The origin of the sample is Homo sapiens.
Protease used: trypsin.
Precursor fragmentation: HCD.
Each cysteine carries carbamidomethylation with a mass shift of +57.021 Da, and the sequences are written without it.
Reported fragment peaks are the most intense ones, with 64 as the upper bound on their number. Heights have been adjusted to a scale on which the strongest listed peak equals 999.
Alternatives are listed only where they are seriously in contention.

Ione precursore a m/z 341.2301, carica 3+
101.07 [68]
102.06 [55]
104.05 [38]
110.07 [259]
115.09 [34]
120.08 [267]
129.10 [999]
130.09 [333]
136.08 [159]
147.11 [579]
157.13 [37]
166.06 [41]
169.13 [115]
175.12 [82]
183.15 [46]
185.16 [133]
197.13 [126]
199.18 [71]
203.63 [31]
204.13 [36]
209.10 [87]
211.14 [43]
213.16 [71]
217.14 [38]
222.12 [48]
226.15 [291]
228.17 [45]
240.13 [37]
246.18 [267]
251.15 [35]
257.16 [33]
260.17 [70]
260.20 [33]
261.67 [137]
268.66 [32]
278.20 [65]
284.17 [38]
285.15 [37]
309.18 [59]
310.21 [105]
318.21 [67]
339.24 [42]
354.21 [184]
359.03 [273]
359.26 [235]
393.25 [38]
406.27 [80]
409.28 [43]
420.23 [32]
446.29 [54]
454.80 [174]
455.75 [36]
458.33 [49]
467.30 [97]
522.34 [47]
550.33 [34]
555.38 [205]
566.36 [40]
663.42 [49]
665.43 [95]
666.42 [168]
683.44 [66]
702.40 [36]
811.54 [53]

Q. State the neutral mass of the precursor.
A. 1020.668 Da = 3 × (m/z − 1.00728).

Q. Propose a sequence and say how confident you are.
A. {"LPKQPVIVK": "firm"}

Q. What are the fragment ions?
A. 101.07 [immonium Q], 129.10 [y1-H2O], 130.09 [y1-NH3], 147.11 [y1], 183.15 [a2], 211.14 [b2], 228.17 [y2-H2O], 246.18 [y2], 278.20 [y5(2+)], 310.21 [PVI internal], 339.24 [b3], 354.21 [PKQ internal], 359.26 [y3], 406.27 [y7(2+)], 409.28 [PVIV internal], 446.29 [y8-NH3(2+)], 454.80 [y8(2+)], 458.33 [y4], 467.30 [b4], 550.33 [PKQPV internal], 555.38 [y5], 663.42 [b6], 666.42 [y6-NH3], 683.44 [y6], 811.54 [y7]

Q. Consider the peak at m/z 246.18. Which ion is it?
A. Peak at m/z 246.18, assigned y2: the last 2 residues (VK), charge 1+.

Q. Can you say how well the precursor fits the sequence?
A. The m/z calculates to 341.2305, so the error is -1.1 ppm.

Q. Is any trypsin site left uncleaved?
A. Total missed: 1 (after K3).